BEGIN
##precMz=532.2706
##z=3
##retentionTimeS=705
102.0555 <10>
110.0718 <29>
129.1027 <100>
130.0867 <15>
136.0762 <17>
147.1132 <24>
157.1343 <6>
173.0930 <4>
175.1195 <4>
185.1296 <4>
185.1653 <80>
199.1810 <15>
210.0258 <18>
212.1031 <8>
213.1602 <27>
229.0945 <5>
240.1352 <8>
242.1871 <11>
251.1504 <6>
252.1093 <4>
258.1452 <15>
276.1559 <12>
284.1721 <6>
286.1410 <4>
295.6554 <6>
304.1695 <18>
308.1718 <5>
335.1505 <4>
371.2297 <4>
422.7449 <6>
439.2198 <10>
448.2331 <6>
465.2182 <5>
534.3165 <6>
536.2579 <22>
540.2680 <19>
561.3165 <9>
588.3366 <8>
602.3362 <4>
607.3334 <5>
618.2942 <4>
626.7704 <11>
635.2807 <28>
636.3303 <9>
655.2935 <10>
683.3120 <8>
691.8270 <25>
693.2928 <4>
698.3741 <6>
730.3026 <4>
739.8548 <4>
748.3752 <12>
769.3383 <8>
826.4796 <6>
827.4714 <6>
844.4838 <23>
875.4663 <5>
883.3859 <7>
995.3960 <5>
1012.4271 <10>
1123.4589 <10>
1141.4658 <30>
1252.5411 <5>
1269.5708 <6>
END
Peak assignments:
ion	m/z
y1 +K	147.11
y2 +E	276.16
y3 +Y	439.22
y4 +T	540.27
y5 +D	655.29
y6 +N	769.34
y7 +N	883.39
y8 +E	1012.43
y9 +E	1141.47
y10 +K	1269.57
y10 2+	635.28
y11 2+ +I	691.83
y12 2+ +L	748.38
b2 +VL	213.16
y1-H2O	129.10
y1-NH3	130.09
y2-H2O	258.15
y8-NH3	995.40
y9-H2O	1123.46
y10-NH3	1252.54
y10-NH3 2+	626.77
y11-NH3 2+	683.31
y12-NH3 2+	739.85
a2	185.17
int NN	229.09
int IK	242.19
int IKE	371.23
imm. E	102.06
imm. Y	136.08
Candidates:
#1 VLIKEENNDTYEK (very high, 99%)
Monoisotopic mass: 1593.7886 Da
Mass error: +0.8 ppm
Matched intensity: 65%
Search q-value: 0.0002
Protein's organism: Plasmodium falciparum

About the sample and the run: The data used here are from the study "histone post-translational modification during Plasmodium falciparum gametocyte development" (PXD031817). Species of origin: Plasmodium falciparum 3D7. Recorded for this sample: strain: 3D7; material: gametocytes; extract: acid-extracted histones, in-gel digest. The enzyme used for digestion was trypsin. Instrument for these spectra: Q Exactive Plus.